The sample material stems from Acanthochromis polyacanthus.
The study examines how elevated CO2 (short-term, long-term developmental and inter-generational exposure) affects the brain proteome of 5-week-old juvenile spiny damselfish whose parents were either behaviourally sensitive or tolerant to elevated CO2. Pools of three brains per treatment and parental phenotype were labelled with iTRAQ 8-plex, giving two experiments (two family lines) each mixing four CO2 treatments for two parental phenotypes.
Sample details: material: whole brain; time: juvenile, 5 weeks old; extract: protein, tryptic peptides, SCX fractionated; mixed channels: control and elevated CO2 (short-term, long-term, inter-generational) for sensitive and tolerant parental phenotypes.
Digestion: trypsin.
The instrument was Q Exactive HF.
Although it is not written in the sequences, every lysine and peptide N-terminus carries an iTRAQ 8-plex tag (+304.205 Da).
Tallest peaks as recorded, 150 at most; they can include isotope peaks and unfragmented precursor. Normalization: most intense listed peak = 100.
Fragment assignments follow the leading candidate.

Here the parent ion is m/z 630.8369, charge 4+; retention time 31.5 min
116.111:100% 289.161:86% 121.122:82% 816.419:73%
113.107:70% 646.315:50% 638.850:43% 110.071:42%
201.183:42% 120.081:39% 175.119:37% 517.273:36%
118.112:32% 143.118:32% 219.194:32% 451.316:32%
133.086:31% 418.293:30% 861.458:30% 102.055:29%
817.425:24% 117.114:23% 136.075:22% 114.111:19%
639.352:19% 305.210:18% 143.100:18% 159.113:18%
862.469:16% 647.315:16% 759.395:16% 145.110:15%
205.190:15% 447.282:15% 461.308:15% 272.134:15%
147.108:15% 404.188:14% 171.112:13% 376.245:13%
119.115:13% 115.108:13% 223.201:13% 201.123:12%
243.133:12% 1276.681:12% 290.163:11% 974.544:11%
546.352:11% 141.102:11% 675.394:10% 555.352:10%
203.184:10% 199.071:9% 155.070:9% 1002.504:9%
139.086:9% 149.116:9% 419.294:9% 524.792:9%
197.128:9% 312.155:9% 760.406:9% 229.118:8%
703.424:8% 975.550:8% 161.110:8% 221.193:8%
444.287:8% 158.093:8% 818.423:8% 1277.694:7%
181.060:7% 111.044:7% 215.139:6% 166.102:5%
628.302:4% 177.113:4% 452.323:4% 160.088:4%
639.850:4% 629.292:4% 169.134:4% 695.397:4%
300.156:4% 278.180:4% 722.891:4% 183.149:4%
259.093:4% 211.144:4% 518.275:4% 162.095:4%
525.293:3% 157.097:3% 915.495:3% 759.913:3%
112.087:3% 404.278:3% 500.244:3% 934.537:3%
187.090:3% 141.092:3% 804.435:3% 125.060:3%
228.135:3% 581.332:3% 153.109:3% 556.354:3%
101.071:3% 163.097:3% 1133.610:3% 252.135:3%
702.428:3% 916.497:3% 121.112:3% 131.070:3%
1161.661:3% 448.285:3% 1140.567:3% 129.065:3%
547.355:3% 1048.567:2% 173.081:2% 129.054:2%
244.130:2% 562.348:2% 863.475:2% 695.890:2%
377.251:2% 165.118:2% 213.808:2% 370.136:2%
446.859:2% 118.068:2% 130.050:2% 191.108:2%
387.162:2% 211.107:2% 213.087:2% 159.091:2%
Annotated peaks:
175.119 y1
289.161 y2
404.188 y3
517.273 y4
646.315 y5
759.395 y6
816.419 y7
915.495 y8
1002.504 y9
461.308 b1
934.537 b5
1048.567 b6
524.792 b6²⁺
1161.661 b7
581.332 b7²⁺
1276.681 b8
638.850 b8²⁺
695.397 b9²⁺
759.913 b10²⁺
158.093 y1-NH3
272.134 y2-NH3
387.162 y3-NH3
500.244 y4-NH3
628.302 y5-H2O
244.130 internal SVG
300.156 internal GIE
101.071 immonium Q
102.055 immonium E
112.087 immonium R-NH3
305.210 intact tag
113.107 tag reporter
114.111 tag reporter
115.108 tag reporter
116.111 tag reporter
117.114 tag reporter
118.112 tag reporter
119.115 tag reporter
121.112 tag reporter
121.122 tag reporter
290.163 y2+i
518.275 y4+i
525.293 b6²⁺+i
639.352 b8²⁺+i
639.850 b8²⁺+2i
647.315 y5+i
817.425 y7+i
818.423 y7+2i
916.497 y8+i
1277.694 b8+i
Candidate peptides: {"RPFTQNLDLESVGIELDNR": "99%"}
Mods: only the fixed ones
Chemical formula: C102[13C]7H178N31[15N]O36
Explained intensity: 53%
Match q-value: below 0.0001
Stretches of unproven order: P2-Q5